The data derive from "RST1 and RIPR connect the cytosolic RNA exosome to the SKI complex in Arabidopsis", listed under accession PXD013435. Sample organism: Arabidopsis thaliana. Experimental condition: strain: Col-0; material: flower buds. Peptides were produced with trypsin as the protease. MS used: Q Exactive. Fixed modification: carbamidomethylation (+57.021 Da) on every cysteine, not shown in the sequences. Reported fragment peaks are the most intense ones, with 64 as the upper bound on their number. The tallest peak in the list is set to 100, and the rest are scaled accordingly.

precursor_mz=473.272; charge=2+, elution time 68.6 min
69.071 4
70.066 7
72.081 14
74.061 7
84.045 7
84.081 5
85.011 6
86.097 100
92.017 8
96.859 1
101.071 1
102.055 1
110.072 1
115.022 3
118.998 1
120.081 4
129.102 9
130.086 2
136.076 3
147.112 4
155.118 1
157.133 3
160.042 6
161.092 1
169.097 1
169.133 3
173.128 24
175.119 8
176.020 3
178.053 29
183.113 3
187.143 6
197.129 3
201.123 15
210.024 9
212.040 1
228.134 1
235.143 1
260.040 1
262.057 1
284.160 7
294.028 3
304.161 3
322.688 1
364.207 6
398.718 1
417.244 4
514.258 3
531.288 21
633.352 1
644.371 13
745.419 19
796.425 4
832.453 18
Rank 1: ISTLNLER
Posterior probability: 0.99
Modified residues: none
Share of listed intensity explained: 63%
Bond coverage: 7 of 7
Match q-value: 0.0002
Measured neutral mass: 944.529 Da
Stretches of unproven order: none
Interpreted peaks:
y1	175.119
y2	304.161
y3	417.244
y4	531.288
y5	644.371
y5++	322.688
y6	745.419
y7	832.453
b2	201.123
y4-NH3	514.258
y6-H2O++	364.207
b2-H2O	183.113
b3-H2O	284.160
a2	173.128
LN internal	228.134
Imm-T	74.061
Imm-E-H2O	84.045
Imm-L/I	86.097
Imm-E	102.055